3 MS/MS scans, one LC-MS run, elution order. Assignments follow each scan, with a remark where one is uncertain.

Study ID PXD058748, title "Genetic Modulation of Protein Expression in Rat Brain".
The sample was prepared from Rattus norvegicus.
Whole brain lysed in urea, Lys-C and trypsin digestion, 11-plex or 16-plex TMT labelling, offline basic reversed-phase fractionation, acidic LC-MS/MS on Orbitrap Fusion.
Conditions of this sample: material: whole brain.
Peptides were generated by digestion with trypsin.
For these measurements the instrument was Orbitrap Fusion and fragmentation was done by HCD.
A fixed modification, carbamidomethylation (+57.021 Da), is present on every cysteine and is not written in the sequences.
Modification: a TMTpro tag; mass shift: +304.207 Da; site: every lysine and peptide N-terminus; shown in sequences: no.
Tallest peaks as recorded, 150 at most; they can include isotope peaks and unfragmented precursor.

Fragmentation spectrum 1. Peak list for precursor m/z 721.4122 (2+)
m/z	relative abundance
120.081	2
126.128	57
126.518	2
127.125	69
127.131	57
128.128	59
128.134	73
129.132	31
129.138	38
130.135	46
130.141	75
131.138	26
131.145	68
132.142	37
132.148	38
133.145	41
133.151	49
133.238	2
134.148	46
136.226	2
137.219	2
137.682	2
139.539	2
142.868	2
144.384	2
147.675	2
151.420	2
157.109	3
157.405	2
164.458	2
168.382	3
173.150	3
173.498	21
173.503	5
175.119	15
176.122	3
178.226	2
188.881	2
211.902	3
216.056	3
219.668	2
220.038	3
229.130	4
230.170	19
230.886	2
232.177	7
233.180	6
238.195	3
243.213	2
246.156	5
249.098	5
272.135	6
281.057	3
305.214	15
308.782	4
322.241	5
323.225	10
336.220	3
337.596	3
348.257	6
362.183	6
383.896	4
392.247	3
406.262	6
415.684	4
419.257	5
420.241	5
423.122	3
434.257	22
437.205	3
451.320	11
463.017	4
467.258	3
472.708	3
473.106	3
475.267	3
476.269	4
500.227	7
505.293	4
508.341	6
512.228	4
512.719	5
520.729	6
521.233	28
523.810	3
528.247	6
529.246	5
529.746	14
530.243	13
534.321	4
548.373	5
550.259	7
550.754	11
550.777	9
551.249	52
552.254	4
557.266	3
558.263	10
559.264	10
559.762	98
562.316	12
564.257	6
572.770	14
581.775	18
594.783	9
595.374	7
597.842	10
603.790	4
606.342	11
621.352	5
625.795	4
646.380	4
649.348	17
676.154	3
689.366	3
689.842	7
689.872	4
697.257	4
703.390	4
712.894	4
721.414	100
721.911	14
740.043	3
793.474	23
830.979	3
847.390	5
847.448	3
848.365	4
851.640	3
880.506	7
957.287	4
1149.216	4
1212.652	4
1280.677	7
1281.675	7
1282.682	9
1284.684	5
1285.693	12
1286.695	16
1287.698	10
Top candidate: EQSPTSGK [75%]; anything else [25%]
Precursor neutral mass: 1440.810 Da
Peak annotations:
- 721.414: prec++
- 130.141: reporter
- 128.134: reporter
- 127.125: reporter
- 131.145: reporter
- 128.128: reporter
- 126.128: reporter
- 127.131: reporter
- 133.151: reporter
- 134.148: reporter
- 130.135: reporter
- 133.145: reporter
- 132.148: reporter
- 129.138: reporter
- 132.142: reporter
- 129.132: reporter
- 131.138: reporter
- 793.474: y5+
- 434.257: b1+
- 649.348: b3+
- 305.214: whole tag
- 721.911: prec++ 13C
- 562.316: b2+
- 451.320: y1+
- 880.506: y6+
- 595.374: y3+
- 406.262: a1+
- 508.341: y2+
- 621.352: a3+
- 712.894: prec-NH3++
- 534.321: a2+
- 847.448: b5+

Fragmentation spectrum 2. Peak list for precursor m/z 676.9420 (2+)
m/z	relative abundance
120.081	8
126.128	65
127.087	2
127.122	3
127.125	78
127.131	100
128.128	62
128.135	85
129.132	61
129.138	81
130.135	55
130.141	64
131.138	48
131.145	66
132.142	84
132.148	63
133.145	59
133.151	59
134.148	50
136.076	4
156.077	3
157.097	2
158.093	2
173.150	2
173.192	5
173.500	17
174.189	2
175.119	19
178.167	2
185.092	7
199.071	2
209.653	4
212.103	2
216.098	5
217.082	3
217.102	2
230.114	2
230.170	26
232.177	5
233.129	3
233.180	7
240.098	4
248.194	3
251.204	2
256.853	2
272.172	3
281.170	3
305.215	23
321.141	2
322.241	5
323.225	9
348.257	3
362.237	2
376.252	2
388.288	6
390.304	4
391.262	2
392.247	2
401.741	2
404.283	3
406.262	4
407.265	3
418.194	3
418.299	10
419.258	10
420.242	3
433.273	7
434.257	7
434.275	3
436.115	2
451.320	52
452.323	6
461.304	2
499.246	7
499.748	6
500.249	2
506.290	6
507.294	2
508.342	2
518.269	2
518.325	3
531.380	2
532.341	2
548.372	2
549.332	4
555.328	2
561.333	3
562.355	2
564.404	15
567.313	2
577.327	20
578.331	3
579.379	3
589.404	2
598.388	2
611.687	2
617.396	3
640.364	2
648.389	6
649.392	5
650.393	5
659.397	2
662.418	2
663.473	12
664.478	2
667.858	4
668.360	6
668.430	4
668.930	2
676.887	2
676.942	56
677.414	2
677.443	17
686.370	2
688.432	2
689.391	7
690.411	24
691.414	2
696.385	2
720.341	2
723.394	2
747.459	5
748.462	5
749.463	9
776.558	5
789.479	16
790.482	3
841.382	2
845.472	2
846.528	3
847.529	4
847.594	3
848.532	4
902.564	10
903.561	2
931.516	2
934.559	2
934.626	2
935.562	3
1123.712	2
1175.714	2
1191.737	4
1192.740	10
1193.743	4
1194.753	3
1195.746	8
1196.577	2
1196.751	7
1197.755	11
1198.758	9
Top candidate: NSAIVLK [85%]; anything else [15%]
Elemental formula: C49[13C]14H111N11[15N]4O16
Calculated monoisotopic mass: 1351.8684 Da
Source protein: Apoptotic protease-activating factor 1 (Apaf1, Q9EPV5)
Position in protein: 917-923
Species: Rattus norvegicus
Precursor neutral mass: 1351.869 Da
Peak annotations:
- 127.131: reporter
- 128.135: reporter
- 132.142: reporter
- 129.138: reporter
- 127.125: reporter
- 131.145: reporter
- 126.128: reporter
- 130.141: reporter
- 132.148: reporter
- 128.128: reporter
- 129.132: reporter
- 133.151: reporter
- 133.145: reporter
- 676.942: prec++
- 130.135: reporter
- 451.320: y1+
- 134.148: reporter
- 131.138: reporter
- 690.411: b4+
- 305.215: whole tag
- 577.327: b3+
- 677.443: prec++ 13C
- 789.479: b5+
- 564.404: y2+
- 663.473: y3+
- 902.564: b6+
- 419.258: b1+
- 452.323: y1+ 13C
- 506.290: b2+
- 776.558: y4+
- 668.430: prec-NH3++
- 549.332: a3+
- 578.331: b3+ 13C
- 790.482: b5+ 13C
- 847.594: y5+
- 127.122: reporter
- 691.414: b4+ 13C
- 934.626: y6+
- 507.294: b2+ 13C
- 662.418: a4+
- 391.262: a1+
- 664.478: y3+ 13C
- 668.930: prec-NH3++ 13C
- 903.561: b6+ 13C

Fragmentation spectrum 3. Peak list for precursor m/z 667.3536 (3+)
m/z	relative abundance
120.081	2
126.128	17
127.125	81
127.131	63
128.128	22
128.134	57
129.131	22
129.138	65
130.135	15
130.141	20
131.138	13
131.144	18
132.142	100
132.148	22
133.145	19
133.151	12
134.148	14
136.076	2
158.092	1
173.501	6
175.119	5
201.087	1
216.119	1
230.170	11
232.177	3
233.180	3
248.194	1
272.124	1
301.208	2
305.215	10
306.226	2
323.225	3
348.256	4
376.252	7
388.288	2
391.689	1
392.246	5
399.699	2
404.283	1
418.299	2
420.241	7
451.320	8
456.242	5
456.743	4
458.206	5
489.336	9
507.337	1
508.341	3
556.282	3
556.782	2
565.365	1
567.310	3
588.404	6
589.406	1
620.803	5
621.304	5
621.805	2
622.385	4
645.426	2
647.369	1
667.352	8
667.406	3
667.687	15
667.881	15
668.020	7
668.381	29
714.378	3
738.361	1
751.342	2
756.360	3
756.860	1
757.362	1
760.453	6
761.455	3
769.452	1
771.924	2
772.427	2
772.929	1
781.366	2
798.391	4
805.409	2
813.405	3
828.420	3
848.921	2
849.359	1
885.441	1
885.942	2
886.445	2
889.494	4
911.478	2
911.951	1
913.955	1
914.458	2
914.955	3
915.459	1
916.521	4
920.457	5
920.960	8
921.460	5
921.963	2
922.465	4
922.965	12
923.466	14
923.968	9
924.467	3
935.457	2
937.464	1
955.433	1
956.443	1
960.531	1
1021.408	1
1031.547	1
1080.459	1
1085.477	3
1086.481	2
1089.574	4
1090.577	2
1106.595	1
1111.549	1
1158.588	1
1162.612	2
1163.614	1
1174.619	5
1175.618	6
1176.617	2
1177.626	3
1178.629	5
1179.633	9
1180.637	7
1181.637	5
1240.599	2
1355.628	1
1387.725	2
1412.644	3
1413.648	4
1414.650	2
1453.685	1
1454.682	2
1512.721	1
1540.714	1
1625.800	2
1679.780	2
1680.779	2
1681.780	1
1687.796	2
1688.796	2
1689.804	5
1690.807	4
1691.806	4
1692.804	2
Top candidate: unassigned
Precursor neutral mass: 1999.039 Da